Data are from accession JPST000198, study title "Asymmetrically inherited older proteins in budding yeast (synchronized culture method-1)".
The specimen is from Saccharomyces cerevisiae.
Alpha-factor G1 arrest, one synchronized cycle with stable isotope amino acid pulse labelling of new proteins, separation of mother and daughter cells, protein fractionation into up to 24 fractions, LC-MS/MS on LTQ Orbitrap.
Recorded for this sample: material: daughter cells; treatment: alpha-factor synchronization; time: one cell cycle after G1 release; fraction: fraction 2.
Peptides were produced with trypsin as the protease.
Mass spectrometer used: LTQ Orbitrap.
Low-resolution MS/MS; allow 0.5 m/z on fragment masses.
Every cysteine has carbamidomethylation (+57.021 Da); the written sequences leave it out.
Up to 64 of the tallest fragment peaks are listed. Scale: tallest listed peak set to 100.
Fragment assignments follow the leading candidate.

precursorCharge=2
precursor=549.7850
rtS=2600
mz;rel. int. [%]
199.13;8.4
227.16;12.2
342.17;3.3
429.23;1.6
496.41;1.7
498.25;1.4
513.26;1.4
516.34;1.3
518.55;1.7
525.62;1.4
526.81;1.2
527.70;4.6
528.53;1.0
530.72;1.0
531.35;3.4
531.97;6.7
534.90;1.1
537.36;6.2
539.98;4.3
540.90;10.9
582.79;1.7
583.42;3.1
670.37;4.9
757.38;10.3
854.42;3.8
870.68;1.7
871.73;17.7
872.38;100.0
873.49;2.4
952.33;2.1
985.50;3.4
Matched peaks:
* 583.42 = y5
* 670.37 = y6
* 757.38 = y7
* 872.38 = y8
* 985.50 = y9
* 227.16 = b2
* 342.17 = b3
* 429.23 = b4
* 516.34 = b5
* 854.42 = y8-H2O
* 498.25 = b5-H2O
* 199.13 = a2
* 540.90 = parent-H2O++
* 873.49 = y8 iso1
Shortlist: {"IIDSSSDLDK[Label:13C(6)]": 0.99}
Mass error: +0.6 ppm; Intensity explained: 74%; Cleavages seen: 5 of 9; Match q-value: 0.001